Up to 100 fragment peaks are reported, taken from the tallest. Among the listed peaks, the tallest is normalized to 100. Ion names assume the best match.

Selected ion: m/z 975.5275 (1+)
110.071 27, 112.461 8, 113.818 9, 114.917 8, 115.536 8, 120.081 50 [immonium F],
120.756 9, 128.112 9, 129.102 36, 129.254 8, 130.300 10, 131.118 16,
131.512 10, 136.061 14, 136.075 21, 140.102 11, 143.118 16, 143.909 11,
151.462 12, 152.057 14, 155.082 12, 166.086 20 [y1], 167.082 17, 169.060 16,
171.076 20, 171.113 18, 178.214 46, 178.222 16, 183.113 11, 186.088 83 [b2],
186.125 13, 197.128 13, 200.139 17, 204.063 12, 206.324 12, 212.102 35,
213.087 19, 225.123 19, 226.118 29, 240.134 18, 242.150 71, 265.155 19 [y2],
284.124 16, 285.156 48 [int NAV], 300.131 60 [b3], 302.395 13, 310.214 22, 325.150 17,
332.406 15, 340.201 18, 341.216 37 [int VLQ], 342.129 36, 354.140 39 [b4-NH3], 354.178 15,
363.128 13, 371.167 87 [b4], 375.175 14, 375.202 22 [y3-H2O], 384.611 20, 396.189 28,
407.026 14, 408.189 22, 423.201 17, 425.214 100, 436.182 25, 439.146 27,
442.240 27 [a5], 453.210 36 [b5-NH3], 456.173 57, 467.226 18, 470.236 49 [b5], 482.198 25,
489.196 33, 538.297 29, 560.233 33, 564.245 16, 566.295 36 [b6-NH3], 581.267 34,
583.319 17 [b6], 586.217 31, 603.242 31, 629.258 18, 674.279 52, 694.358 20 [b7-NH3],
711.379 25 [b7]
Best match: GQNAVLQVF (confidence 0.99)
Calculated mass: 974.5185 Da; Explained intensity: 31%; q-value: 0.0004; Measured neutral mass: 974.520 Da; Residues the ladder does not order: G1-Q2

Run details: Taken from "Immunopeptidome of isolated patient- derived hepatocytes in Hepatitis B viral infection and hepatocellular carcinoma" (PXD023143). Sample species: Homo sapiens. No protease was used to prepare these peptides. Fragmentation: HCD; instrument: Orbitrap Fusion Lumos.